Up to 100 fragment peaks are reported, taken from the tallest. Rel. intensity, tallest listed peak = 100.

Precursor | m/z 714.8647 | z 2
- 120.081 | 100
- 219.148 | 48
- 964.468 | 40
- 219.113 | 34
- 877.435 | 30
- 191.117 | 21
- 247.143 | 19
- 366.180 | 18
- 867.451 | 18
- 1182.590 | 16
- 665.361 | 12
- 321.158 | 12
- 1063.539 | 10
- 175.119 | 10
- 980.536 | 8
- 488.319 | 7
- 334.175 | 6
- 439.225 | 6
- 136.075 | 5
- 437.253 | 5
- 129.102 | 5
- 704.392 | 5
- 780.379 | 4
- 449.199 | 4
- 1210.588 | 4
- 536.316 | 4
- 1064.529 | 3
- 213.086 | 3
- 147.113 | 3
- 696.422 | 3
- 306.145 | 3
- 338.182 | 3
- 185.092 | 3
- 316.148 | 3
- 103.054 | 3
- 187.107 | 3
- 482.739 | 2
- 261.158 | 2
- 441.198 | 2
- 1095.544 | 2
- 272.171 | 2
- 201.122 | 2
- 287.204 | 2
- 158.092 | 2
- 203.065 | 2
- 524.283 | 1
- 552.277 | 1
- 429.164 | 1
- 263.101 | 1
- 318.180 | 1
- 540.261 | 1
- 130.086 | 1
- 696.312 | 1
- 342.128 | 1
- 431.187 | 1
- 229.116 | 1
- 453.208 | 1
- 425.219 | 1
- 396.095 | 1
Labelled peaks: {"y1": 175.12, "y2": 338.18, "y3": 437.25, "y4": 536.32, "y5": 665.36, "y6": 780.38, "y7": 877.44, "y7(2+)": 439.23, "y8": 964.47, "y8(2+)": 482.74, "y9": 1063.54, "y10": 1210.59, "b2": 219.11, "b3": 366.18, "b5": 552.28, "y1-NH3": 158.09, "y2-NH3": 321.16, "a2": 191.12, "a5": 524.28, "internal SP": 185.09, "internal VS": 187.11, "internal EV-CO": 201.12, "internal PD": 213.09, "internal FV-CO": 219.15, "internal EV": 229.12, "internal FV": 247.14, "internal AFV": 318.18, "internal FVS": 334.18, "internal PDE": 342.13, "internal PDEV": 441.20, "internal PDEVV": 540.26, "imm(F)": 120.08, "imm(Y)": 136.08}
Match: FAFVSPDEVVYR [0.99]
Modified residues: none; Molecular formula: C68H97N15O19; Calculated monoisotopic mass: 1427.7085 Da; Precursor mass error: +4.4 ppm; Explained intensity: 81%; Measured neutral mass: 1427.715 Da

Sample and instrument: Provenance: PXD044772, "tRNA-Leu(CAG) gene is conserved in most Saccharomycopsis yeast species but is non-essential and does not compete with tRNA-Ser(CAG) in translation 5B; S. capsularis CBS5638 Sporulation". The material is from Saccharomycopsis capsularis. Conditions of this sample: strain: CBS5638; material: cells; treatment: sporulation; time: 24 days; medium: YM agar. Protease used: trypsin. Acquired on Q Exactive. The software merged each recognised isotope cluster into one peak at charge 1.